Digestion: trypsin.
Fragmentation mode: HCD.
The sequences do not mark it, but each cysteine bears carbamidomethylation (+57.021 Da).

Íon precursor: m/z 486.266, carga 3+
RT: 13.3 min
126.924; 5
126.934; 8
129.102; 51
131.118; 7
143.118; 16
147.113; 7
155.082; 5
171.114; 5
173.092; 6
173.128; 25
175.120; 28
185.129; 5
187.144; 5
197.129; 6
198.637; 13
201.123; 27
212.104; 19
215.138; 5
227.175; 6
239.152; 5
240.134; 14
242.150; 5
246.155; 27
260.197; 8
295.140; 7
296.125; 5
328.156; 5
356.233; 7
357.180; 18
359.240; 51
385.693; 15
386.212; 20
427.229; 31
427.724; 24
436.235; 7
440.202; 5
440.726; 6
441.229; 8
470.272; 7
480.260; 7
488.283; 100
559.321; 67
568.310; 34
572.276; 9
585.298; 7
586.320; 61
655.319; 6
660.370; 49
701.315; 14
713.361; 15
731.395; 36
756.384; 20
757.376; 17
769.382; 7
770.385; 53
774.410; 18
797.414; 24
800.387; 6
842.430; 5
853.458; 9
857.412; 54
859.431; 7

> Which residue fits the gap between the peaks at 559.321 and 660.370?
gap=101.049; residue=threonine (T); residue mass=101.048

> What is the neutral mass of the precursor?
The m/z less the proton mass (1.00728), all multiplied by 3, is 1455.776 Da.

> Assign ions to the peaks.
{"175.120": "y1", "246.155": "y2", "359.240": "y3", "488.283": "y4", "559.321": "y5", "660.370": "y6", "774.410": "y7", "436.235": "y8²⁺", "356.233": "b3", "586.320": "b5", "797.414": "b7", "470.272": "y4-H2O", "757.376": "y7-NH3", "853.458": "y8-H2O", "427.229": "y8-H2O²⁺", "427.724": "y8-NH3²⁺", "239.152": "b2-H2O", "240.134": "b2-NH3", "568.310": "b5-H2O", "440.726": "b8-H2O²⁺", "480.260": "precursor-H2O³⁺", "155.082": "int(TA-H2O)", "173.092": "int(TA)", "185.129": "int(LA)", "212.104": "int(PN)", "357.180": "int(QVE)"}

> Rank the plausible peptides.
KQVETPNTAELAR
Conf.: 99%

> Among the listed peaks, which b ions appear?
b3, b5 and b7.

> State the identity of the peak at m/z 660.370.
At m/z 660.370: y6, corresponding to the last 6 residues (TAELAR), charge 1+.

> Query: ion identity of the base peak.
mz=488.283; ion=y4; description=the last 4 residues (ELAR), charge 1+